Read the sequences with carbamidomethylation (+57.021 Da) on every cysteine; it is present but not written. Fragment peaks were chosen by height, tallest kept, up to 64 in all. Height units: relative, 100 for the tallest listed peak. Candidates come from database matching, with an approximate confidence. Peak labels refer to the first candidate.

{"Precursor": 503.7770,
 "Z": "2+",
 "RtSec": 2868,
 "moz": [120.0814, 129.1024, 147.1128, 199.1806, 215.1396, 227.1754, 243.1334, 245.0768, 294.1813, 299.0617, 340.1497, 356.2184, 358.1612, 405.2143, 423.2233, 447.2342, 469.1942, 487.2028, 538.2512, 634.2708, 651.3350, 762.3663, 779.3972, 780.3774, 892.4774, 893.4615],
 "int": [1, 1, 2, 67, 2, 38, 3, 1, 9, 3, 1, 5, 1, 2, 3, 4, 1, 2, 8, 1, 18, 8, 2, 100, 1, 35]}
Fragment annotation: 147.1128 is y1 +K, 294.1813 is y2 +F, 423.2233 is y3 +Q[+0.9840], 538.2512 is y4 +D, 651.3350 is y5 +L, 780.3774 is y6 +E, 893.4615 is y7 +L, 447.2342 is y7^2, 227.1754 is b2 +IL, 356.2184 is b3 +E, 129.1024 is y1-H2O, 405.2143 is y3-H2O, 762.3663 is y6-H2O, 199.1806 is a2, 215.1396 is int(LE-CO), 243.1334 is int(LE), 245.0768 is int(DQ[+0.9840]), 340.1497 is int(ELD-H2O), 358.1612 is int(ELD), 487.2028 is int(ELDQ[+0.9840]), 120.0814 is imm. F
Best candidate: ILELDQ[+0.9840]FK
Probability correct: 99%
Modified residues: deamidation on Q6; Chemical formula: C47H75N9O15; Monoisotopic mass: 1005.5383 Da; Backbone bonds with an ion: 7 of 7; Protein match: X-ray repair cross-complementing protein 6 (XRCC6, P12956); Protein positions: 116-123; Observed mass: 1005.539 Da

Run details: In terms of species, the sample is from Homo sapiens. The digesting enzyme was trypsin. Fragmentation: HCD.